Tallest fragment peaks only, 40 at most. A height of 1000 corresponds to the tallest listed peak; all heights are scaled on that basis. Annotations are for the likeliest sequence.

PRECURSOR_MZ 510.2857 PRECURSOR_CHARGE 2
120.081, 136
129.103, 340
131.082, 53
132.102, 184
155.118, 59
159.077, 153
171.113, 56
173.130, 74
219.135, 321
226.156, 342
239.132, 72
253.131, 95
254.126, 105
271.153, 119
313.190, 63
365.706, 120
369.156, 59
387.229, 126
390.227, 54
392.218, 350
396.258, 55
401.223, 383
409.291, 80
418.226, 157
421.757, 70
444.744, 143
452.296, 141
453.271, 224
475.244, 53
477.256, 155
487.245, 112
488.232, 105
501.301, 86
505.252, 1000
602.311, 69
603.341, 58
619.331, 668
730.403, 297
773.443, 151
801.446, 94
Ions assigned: 120.081 is Imm-F, 131.082 is AS-CO internal, 132.102 is y1, 159.077 is AS internal, 219.135 is y2, 226.156 is PK internal, 253.131 is b4++, 254.126 is b2-NH3, 271.153 is b2, 313.190 is SPK internal, 365.706 is b6++, 390.227 is a3, 392.218 is b7-H2O++, 401.223 is b7++, 418.226 is b3, 444.744 is b8++, 453.271 is y8++, 487.245 is b4-H2O, 488.232 is b4-NH3, 505.252 is b4, 602.311 is b5, 730.403 is b6, 773.443 is a7, 801.446 is b7
Leading candidate: NRFSPKASL (prob. 0.99)
Calculated mass: 1018.5560 Da; Precursor error: +0.9 ppm; Intensity explained: 69%; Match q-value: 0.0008; Protein's organism: Homo sapiens; Observed mass: 1018.557 Da; Residues whose order the peaks leave open: none

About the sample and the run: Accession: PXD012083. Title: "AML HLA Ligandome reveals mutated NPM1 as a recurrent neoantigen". Sample organism: Homo sapiens. Sample details: material: peripheral blood mononuclear cells; clinical group: acute myeloid leukemia; extract: HLA-bound peptides (immunoprecipitation). Which protease was used? None; the peptides were measured undigested. Ions fragmented via HCD.